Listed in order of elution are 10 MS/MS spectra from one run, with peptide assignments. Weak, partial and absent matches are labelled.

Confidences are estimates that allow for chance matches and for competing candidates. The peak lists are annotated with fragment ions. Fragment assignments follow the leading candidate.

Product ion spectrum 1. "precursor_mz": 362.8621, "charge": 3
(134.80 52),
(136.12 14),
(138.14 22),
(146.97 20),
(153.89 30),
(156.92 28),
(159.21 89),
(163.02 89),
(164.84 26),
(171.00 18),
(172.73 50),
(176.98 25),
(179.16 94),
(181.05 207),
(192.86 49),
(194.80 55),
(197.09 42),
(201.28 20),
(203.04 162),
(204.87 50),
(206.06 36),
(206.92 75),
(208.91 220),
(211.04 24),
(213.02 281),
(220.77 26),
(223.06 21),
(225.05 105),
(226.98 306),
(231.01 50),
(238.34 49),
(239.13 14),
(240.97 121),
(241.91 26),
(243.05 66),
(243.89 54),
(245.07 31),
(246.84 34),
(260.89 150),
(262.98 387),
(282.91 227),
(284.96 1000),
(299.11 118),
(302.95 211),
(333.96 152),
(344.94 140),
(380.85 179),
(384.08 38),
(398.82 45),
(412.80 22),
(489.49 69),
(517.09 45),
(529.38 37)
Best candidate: none found

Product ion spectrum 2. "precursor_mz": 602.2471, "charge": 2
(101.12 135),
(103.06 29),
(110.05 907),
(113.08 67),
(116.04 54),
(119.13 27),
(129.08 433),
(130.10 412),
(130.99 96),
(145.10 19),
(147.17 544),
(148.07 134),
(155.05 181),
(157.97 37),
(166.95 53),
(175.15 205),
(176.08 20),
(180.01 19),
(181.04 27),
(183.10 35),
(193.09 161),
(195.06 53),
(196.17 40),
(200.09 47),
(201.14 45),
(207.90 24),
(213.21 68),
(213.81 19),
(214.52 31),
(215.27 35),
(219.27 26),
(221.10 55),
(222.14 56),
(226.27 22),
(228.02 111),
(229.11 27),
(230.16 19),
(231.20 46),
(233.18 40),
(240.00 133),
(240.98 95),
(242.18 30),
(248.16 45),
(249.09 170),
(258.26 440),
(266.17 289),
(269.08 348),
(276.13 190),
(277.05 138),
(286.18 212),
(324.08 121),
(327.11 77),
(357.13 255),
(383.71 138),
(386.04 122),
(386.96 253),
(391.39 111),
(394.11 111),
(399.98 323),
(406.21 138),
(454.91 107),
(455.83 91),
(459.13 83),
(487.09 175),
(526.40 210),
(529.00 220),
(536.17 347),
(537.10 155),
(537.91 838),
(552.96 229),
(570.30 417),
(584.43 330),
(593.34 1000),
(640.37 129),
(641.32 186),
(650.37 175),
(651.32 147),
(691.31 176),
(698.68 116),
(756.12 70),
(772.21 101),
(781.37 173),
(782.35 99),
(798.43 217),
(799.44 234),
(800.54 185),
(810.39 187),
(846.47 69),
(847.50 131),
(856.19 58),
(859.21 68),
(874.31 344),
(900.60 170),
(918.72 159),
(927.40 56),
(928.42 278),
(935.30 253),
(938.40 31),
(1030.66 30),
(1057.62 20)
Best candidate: unassigned

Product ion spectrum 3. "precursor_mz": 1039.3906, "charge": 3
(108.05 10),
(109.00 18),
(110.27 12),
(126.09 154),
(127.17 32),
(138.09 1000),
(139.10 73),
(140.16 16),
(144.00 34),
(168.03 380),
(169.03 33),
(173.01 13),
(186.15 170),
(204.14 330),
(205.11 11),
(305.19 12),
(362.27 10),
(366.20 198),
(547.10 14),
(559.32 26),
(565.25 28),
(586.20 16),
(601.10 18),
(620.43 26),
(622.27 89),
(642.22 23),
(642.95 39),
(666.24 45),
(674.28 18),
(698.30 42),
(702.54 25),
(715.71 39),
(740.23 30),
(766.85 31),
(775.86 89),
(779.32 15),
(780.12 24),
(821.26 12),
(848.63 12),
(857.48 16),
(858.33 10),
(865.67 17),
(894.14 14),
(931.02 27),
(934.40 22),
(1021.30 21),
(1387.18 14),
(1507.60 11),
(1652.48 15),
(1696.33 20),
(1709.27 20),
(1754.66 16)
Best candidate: not identified

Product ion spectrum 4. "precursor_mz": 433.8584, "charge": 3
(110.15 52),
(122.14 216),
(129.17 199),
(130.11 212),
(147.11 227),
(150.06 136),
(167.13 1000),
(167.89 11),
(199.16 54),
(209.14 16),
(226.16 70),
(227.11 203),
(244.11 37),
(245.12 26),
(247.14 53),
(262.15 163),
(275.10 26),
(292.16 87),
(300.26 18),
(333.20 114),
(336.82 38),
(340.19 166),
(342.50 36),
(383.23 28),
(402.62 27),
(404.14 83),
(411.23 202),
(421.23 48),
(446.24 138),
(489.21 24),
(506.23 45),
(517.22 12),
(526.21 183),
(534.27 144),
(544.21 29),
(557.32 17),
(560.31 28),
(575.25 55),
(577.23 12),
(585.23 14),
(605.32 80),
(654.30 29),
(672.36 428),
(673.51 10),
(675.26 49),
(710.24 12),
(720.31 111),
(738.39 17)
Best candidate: not identified

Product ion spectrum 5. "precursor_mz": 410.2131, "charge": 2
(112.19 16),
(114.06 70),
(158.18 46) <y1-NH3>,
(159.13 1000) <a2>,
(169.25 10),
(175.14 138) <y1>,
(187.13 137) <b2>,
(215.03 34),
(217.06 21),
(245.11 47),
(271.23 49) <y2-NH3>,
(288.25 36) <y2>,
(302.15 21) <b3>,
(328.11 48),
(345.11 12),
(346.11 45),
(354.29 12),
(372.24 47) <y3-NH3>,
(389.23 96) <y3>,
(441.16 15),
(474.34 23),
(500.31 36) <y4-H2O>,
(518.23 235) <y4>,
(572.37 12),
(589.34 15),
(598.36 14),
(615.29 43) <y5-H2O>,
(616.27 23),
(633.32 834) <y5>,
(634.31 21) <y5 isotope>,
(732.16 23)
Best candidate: SVDETLR, 0.95
Molecular formula: C33H58N10O14

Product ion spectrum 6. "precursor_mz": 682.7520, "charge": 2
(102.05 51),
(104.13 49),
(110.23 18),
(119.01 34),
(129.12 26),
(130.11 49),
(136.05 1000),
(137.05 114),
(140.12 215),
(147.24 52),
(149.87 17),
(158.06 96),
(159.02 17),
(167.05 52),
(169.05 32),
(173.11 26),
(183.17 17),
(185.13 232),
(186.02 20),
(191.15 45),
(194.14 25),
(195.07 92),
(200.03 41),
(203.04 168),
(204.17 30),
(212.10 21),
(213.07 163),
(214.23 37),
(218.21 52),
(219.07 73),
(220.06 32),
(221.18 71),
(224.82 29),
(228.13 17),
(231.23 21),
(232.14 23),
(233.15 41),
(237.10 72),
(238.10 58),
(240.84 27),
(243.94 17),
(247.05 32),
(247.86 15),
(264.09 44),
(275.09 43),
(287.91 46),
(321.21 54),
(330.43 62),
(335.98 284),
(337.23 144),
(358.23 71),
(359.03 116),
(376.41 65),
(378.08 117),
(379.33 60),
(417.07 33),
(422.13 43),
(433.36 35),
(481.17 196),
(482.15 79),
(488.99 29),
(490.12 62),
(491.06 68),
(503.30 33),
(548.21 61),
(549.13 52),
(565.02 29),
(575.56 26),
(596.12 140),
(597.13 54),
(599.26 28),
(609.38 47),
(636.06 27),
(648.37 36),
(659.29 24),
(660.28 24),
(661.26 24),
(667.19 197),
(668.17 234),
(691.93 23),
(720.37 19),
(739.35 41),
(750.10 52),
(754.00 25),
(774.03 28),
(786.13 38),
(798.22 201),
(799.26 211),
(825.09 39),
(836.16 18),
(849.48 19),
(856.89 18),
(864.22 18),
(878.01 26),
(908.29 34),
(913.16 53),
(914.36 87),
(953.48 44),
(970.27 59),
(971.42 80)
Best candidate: unidentified

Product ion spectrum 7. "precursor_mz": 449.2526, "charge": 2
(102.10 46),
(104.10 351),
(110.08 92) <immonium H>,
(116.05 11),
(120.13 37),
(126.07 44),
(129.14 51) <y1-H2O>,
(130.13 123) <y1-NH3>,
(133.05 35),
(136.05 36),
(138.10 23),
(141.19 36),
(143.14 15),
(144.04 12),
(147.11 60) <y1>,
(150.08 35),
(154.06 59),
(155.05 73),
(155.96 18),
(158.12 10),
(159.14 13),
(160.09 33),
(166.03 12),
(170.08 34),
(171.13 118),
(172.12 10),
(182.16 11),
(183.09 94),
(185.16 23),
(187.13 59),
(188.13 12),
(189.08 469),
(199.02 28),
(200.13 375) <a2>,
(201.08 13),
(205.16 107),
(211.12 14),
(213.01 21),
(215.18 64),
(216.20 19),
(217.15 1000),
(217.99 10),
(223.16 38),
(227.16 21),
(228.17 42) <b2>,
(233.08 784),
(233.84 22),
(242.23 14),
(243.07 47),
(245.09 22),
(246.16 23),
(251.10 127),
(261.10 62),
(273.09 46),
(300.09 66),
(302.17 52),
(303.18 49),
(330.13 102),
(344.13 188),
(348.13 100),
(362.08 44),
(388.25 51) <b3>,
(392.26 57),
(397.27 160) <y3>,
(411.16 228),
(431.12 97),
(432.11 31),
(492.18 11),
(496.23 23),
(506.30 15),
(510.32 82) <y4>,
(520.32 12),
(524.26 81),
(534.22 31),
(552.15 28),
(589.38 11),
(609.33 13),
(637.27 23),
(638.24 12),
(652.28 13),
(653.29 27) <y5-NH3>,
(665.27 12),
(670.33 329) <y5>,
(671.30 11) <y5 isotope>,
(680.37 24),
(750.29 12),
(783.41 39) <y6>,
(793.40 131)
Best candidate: NLC(+57.02)LHLK, 0.90
Molecular formula: C39H68N12O10S

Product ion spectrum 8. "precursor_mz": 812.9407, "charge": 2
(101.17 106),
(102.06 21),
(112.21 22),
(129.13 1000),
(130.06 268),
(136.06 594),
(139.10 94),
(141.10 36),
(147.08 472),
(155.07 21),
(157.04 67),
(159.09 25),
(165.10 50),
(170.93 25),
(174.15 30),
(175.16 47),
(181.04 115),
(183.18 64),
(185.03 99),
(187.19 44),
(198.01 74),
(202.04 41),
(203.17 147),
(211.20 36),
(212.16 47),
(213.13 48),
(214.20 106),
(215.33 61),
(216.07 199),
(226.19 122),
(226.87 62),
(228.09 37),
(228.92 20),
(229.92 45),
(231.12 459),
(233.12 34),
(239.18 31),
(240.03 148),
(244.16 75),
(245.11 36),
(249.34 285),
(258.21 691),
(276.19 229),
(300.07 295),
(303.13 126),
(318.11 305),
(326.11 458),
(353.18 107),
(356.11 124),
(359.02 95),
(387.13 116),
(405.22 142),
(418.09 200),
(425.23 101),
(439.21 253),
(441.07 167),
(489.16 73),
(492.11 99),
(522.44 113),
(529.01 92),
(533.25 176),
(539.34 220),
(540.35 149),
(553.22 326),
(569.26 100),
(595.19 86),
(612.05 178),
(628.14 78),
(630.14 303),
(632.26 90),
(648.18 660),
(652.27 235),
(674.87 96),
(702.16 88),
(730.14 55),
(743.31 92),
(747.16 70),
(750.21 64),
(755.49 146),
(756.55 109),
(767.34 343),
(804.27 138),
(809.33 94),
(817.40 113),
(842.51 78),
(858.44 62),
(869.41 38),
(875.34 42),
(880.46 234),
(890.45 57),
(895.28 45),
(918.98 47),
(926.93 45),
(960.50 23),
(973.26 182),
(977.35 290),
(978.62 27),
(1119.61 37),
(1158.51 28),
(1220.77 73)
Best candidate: no reliable match

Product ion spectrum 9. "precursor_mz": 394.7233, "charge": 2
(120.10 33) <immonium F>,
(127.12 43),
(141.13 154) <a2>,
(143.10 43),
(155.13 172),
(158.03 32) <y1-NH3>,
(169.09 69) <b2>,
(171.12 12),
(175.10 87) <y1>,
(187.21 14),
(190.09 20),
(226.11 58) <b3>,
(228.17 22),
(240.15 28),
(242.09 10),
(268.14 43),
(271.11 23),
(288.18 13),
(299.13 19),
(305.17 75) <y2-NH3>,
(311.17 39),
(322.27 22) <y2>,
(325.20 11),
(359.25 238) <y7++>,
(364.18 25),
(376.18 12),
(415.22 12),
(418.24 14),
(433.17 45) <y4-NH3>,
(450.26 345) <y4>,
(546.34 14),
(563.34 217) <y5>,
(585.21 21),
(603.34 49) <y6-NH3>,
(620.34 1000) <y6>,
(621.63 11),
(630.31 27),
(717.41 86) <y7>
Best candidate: APGLGAFR, 0.90
Molecular formula: C36H57N11O9

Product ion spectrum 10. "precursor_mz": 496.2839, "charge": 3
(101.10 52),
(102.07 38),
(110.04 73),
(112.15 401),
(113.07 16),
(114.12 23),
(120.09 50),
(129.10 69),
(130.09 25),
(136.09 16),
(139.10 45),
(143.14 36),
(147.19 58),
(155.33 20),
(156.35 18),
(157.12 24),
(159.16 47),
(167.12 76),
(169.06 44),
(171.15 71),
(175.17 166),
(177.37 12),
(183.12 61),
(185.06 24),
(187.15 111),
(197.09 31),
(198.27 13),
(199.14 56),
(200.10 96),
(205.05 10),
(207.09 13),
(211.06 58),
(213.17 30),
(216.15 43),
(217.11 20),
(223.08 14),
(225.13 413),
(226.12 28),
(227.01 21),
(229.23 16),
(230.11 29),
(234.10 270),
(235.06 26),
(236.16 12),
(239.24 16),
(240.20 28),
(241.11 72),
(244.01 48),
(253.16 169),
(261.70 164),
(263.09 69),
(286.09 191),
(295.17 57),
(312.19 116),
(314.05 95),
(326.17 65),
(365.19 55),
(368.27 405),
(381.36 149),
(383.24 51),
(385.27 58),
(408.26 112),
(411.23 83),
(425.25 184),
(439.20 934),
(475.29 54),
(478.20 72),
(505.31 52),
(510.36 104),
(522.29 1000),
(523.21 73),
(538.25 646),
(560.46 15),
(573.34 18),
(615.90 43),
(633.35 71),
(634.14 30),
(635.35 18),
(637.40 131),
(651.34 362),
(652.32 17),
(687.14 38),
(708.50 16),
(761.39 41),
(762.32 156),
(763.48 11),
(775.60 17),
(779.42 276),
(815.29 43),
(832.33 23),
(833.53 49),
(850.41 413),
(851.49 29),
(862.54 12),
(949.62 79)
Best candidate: no reliable match

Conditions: Protein cleavage by trypsin. Recorded on Orbitrap Fusion Lumos. Low-resolution MS/MS; allow 0.5 m/z on fragment masses.